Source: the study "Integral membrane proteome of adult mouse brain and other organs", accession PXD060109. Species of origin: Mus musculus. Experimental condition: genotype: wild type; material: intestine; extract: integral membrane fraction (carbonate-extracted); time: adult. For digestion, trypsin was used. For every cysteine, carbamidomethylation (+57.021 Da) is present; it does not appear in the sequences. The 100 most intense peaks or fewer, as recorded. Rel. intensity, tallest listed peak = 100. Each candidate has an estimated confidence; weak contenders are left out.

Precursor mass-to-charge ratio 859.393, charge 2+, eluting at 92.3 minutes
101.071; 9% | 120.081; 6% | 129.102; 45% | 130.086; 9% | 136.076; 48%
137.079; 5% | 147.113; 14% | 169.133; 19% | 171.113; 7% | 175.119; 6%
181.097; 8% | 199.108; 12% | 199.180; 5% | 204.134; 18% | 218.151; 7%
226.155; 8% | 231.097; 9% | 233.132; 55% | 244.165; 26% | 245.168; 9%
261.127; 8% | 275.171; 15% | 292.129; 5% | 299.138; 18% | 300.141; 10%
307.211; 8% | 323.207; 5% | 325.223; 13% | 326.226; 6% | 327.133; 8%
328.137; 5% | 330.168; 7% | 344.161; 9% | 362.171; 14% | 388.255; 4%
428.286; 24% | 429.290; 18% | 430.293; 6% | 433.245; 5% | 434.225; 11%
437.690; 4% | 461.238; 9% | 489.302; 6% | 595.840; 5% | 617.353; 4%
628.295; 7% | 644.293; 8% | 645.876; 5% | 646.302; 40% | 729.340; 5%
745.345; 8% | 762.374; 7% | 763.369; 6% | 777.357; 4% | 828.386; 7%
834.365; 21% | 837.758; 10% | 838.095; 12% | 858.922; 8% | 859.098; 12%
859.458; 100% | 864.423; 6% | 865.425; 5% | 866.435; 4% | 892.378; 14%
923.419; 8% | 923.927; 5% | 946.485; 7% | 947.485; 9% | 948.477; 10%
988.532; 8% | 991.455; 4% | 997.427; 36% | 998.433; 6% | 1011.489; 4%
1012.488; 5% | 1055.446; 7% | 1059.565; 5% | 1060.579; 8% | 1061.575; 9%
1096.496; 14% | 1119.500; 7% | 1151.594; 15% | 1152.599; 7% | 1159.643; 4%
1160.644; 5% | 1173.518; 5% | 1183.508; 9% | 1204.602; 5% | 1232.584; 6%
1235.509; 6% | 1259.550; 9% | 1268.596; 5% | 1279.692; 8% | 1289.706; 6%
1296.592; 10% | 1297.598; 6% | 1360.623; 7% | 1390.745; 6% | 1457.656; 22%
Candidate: M[+15.9949]LPTYVYGMPDGTEK
How sure: 99%
Lower-ranked matches: none in contention
Bonds covered: 9 of 14
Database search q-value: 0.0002
Organism: Mus musculus
Fragment ions: 129.102 = y1-H2O; 130.086 = y1-NH3; 136.076 = Y immonium; 137.079 = Y immonium M+1; 147.113 = y1; 233.132 = a2; 261.127 = b2; 344.161 = internal PTY-H2O; 362.171 = internal PTY; 434.225 = y4; 461.238 = internal PTYV; 628.295 = y6-H2O; 646.302 = y6; 729.340 = y13 2+; 834.365 = y8; 923.419 = b8-H2O; 997.427 = y9; 998.433 = y9 M+1; 1096.496 = y10; 1259.550 = y11; 1360.623 = y12; 1457.656 = y13
Probable co-eluting peptide: SRAEAETM[+15.9949]YQIKYEELQTLAGK, 3+, precursor 859.10. Ions: 204.134 = y2; 275.171 = y3; 388.255 = y4; 489.302 = y5; 745.345 = b7; 892.378 = b8; 988.532 = y9; 1055.446 = b9; 1151.594 = y10; 1183.508 = b10; 1279.692 = y11; 1296.592 = b11